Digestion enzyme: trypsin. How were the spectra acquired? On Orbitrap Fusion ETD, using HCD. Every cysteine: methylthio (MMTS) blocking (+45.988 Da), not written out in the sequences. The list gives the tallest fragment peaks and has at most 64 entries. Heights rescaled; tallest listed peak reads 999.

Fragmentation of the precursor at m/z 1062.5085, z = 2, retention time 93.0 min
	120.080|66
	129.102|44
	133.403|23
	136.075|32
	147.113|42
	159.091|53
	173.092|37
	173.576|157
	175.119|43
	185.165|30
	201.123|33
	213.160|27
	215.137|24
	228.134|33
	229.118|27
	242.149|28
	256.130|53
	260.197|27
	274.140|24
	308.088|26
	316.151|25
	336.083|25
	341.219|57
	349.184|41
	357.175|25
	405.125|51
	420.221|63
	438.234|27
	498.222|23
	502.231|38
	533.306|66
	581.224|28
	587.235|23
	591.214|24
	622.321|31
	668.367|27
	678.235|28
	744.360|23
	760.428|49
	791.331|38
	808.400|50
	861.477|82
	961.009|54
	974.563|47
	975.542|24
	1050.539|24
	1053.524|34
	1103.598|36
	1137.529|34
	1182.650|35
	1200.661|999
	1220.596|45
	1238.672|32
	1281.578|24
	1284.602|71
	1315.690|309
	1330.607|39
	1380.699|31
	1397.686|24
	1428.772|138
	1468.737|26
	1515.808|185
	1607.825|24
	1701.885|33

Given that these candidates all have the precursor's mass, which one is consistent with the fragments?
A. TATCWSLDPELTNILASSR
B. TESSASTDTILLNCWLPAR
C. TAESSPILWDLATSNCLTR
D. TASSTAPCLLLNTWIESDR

Candidate A, TATCWSLDPELTNILASSR.

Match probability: 99%
Fragment matches:
y11 1200.661
y12 1315.690
y14 1515.808
y13 1428.772
y8 861.477
y5 533.306
y4 420.221
int(NIL) 341.219
W immonium 159.091
b3-H2O 256.130
b4-H2O 405.125
y7 760.428
y9 974.563
y1 175.119
y3 349.184
b7-H2O 791.331
int(WSLD) 502.231
b2 173.092
y10 1103.598
y11-H2O 1182.650
int(SL) 201.123
y15 1701.885
int(NI) 228.134
b6-H2O 678.235
int(PELTNI) 668.367
int(LD) 229.118
int(CW-CO) 308.088
int(SLD) 316.151
int(CW) 336.083
int(LT) 215.137
b5-H2O 591.214
b3 274.140